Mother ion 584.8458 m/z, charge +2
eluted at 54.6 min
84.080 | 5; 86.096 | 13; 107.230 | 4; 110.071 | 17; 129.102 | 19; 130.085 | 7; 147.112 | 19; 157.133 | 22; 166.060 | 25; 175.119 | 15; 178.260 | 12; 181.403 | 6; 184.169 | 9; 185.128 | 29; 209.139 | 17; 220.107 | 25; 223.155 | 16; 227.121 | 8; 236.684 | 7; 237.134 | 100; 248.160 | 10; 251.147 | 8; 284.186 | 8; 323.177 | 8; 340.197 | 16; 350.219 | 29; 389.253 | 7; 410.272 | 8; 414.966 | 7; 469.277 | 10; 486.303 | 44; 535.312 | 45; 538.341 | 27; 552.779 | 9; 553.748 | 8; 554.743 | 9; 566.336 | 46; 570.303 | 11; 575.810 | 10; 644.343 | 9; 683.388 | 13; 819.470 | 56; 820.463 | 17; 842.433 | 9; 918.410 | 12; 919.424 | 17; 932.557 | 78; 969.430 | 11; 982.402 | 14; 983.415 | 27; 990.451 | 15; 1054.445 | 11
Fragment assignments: 147.112 (y1), 389.253 (y3), 486.303 (y4), 819.470 (y7), 932.557 (y8), 535.312 (y9^2), 237.134 (b2), 350.219 (b3), 570.303 (b5), 683.388 (b6), 129.102 (y1-H2O), 130.085 (y1-NH3), 469.277 (y4-NH3), 209.139 (a2), 340.197 (int(PNK)), 84.080 (imm K-NH3), 86.096 (imm L/I), 110.071 (imm H)
Sequences that fit:
#1 VHIGYIPNKK (prob. 99%)
Modified residues: none
Molecular formula: C55H89N15O13
Monoisotopic mass: 1167.6764 Da
Intensity explained: 52%
Cleavages seen: 7 of 9
Precursor neutral mass: 1167.677 Da
Order taken from the database: G4-Y5, N8-K9

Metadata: Sample details: organism: Saccharomyces cerevisiae. The sample was digested using trypsin. The peptide ions were fragmented by HCD.